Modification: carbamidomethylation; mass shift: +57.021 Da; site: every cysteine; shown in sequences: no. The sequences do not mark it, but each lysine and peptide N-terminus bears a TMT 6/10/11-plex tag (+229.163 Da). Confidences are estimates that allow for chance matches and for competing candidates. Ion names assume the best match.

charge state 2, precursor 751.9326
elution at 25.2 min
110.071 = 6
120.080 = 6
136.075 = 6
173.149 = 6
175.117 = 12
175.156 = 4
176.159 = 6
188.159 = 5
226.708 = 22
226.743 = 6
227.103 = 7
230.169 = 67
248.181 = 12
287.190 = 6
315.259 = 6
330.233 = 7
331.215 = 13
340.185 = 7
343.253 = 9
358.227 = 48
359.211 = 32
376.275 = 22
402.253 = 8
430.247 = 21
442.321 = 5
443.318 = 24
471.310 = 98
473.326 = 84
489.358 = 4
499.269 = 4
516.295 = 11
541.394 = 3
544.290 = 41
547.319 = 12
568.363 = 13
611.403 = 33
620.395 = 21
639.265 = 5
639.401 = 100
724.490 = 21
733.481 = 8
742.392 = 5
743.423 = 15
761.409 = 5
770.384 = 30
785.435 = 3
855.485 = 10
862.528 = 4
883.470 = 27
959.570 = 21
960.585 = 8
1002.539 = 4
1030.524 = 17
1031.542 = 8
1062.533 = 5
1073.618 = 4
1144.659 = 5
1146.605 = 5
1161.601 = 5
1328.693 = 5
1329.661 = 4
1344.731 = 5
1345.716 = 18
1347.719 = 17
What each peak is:
376.275	y1 +K
473.326	y2 +P
620.395	y3 +F
733.481	y4 +L
862.528	y5 +E
959.570	y6 +P
1073.618	y7 +N
1144.659	y8 +A
359.211	b1 +E
430.247	b2 +A
544.290	b3 +N
770.384	b5 +PE
883.470	b6 +L
1030.524	b7 +F
331.215	a1
402.253	a2
516.295	a3
742.392	a5
855.485	a6
1002.539	a7
743.423	p-NH3++
340.185	internal PEL
120.080	imm(F)
230.169	tag ion
960.585	y6 isotope
1031.542	b7 isotope
Suggested sequence: EANPELFPK (confidence 0.99)
PTMs: only the fixed ones | Formula: C64[13C]8H113N13[15N]2O19 | Theoretical neutral mass: 1501.8546 Da | Explained intensity: 47% | Backbone bonds with an ion: 8 of 8 | Observed mass: 1501.851 Da

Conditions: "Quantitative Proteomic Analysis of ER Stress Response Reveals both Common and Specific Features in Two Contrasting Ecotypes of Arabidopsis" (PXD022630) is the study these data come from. The material is from Arabidopsis thaliana. Experimental condition: material: whole seedlings. Digestion protease: trypsin. Instrument: Q Exactive; fragmentation: HCD.